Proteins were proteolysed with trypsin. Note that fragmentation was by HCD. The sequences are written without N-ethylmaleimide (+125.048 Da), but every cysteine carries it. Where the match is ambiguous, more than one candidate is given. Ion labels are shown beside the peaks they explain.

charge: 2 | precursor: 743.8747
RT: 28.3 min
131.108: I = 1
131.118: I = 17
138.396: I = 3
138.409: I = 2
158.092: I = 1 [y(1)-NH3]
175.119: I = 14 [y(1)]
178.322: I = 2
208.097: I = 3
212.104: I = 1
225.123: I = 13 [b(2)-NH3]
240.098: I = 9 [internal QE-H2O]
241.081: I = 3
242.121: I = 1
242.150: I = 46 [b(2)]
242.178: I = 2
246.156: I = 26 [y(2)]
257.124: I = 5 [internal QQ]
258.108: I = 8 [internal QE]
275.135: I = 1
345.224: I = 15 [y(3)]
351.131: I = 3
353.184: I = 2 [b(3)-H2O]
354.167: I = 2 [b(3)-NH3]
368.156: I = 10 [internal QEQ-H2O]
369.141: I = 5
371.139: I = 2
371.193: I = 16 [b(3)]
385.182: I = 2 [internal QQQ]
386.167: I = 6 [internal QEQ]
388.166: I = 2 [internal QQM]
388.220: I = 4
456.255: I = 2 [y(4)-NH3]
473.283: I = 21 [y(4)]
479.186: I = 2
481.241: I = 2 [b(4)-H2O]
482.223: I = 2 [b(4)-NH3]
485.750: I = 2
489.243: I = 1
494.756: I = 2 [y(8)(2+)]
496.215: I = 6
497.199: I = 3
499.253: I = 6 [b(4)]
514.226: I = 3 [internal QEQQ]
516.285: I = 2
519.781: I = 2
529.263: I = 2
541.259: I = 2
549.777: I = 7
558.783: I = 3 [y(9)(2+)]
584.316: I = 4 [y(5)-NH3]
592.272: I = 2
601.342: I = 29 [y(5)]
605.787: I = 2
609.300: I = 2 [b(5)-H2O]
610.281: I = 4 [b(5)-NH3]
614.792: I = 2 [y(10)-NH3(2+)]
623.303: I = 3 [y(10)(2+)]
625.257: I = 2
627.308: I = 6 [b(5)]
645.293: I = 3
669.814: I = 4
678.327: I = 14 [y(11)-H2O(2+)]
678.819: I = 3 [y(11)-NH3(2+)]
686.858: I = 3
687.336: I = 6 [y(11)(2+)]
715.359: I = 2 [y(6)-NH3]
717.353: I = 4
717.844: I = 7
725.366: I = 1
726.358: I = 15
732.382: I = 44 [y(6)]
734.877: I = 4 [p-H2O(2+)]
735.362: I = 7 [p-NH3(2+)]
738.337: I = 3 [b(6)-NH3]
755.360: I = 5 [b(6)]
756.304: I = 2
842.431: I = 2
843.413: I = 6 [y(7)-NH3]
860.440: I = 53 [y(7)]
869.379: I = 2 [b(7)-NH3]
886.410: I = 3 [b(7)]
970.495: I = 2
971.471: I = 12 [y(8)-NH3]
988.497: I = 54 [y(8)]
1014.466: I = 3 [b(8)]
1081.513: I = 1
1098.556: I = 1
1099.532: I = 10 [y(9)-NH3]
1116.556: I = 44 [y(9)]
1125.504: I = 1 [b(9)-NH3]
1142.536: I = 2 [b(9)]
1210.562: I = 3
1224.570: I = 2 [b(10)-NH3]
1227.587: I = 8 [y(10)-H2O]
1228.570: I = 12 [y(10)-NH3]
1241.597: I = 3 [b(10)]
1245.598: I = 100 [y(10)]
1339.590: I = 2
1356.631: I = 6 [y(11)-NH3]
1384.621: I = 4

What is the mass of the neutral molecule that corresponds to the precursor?
By the relation M = (m/z − 1.00728) × 2, M is 1485.735 Da.

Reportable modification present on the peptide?
No, none to report.

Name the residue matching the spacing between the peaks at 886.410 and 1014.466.
A gap of 128.056 fits glutamine (Q), residue mass 128.059.

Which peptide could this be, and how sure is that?
LQEQQQMQQVAR
ID confidence: 0.99

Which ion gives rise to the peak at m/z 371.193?
Peak m/z 371.193 -> b(3): the first 3 residues (LQE), charge 1+.

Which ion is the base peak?
The ion y(10) gives the peak at m/z 1245.598; it corresponds to the last 10 residues (EQQQMQQVAR), charge 1+.

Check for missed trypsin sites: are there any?
No.